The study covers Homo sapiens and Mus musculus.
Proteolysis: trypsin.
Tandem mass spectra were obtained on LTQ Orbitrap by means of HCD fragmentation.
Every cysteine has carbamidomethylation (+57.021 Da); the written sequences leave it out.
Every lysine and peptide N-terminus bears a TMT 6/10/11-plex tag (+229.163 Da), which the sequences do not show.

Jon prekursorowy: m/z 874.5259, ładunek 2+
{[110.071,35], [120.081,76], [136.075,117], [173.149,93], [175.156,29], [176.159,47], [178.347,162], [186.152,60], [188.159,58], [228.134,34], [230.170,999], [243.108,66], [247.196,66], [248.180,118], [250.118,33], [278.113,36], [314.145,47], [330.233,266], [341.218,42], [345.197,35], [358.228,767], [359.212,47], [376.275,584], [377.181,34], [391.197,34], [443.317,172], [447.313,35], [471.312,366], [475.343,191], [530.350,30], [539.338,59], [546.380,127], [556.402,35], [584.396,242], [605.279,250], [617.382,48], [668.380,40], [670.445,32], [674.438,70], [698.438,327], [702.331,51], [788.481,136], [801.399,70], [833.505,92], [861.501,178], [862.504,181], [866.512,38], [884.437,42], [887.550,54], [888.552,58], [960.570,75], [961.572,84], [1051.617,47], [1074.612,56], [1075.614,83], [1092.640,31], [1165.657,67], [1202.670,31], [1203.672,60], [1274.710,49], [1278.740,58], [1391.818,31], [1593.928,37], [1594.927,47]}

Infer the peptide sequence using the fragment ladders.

The precursor ion at m/z 874.5259 carries charge 2+, so its neutral mass is 1747.037 Da.

The y-ion series, read from the C-terminus, with a start of 19.018 (water plus a proton):
y1 376.275: +357.257 = K(+229.16)
y2 475.343: +99.068 = V
y3 546.380: +71.037 = A
y4 674.438: +128.058 = Q
y5 788.481: +114.043 = N
y6 887.550: +99.069 = V
Intact peptide (MH+) less the final y ion: 860.49 = a gap that this step does not resolve

b fragments, read from the N-terminus, starting with one proton (1.007):
b1 358.228: +357.221 = Q with the terminal +229.16
b2 471.312: +113.084 = L/I
b3 584.396: +113.084 = L/I
b4 698.438: +114.042 = N
b5 861.501: +163.063 = Y
b6 960.570: +99.069 = V
b7 1074.612: +114.042 = N
b8 1202.670: +128.058 = Q
Step from the last b ion to MH+ less water: 527.36 = a gap that this step does not resolve

Sequence matched: QILNYVNQAVK (theoretical mass 1747.040 Da). Telling L from I takes more than these masses.

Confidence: 0.99
Fragment assignments: y1+ = 376.275, y2+ = 475.343, y3+ = 546.380, y4+ = 674.438, y5+ = 788.481, y6+ = 887.550, b1+ = 358.228, b2+ = 471.312, b3+ = 584.396, b4+ = 698.438, b5+ = 861.501, b6+ = 960.570, b7+ = 1074.612, b8+ = 1202.670, a1+ = 330.233, a2+ = 443.317, a3+ = 556.402, a4+ = 670.445, a5+ = 833.505, int(LN) = 228.134, int(NQ) = 243.108, int(NY-CO) = 250.118, int(NY) = 278.113, int(NQA) = 314.145, int(ILN) = 341.218, int(NYV) = 377.181, int(LNY) = 391.197, imm(Y) = 136.075, tag ion = 230.170, b5+ M+1 = 862.504, y6+ M+1 = 888.552, b6+ M+1 = 961.572